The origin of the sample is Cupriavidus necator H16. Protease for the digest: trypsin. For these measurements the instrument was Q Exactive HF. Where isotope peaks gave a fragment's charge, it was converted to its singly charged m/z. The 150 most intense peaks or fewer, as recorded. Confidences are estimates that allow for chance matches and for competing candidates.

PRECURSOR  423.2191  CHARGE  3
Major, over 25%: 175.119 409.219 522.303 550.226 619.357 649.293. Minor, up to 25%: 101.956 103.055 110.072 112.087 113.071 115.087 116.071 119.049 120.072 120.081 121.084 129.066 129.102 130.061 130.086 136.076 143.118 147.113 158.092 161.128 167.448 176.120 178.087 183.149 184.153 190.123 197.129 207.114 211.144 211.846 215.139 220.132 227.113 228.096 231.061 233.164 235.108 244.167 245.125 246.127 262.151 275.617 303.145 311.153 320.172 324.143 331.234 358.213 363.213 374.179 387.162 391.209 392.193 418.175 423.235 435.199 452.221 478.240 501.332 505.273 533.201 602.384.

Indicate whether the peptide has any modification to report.
No, none.

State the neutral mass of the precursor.
Result 1266.635 Da; calc: (m/z − 1.00728) × 3.

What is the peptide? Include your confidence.
YRDDVPLFSR
Chance of being right: 0.99
Next best: -

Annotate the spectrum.
550.226,b4
409.219,y3
522.303,y4
619.357,y5
175.119,y1
649.293,b5
183.149,int PL-CO
120.081,immonium F
136.076,immonium Y
245.125,y2-NH3
211.144,int PL
262.151,y2
303.145,b2-NH3
158.092,y1-NH3
435.199,b3
392.193,y3-NH3
235.108,int FS
387.162,int RDD
112.087,immonium R-NH3
197.129,int VP
320.172,b2
207.114,int FS-CO
391.209,y3-H2O
275.617,b4++
533.201,b4-NH3
176.120,y1 iso1
358.213,int PLF
184.153,int PL-CO iso1
505.273,y4-NH3
418.175,b3-NH3
121.084,immonium F iso1
231.061,int DD
246.127,y2-NH3 iso1

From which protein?
Ribonuclease E (cafA2, Q0K8K8), residues 257 to 266.

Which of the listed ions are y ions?
y1, y2, y3, y4 and y5.

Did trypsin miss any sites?
1, namely after R2.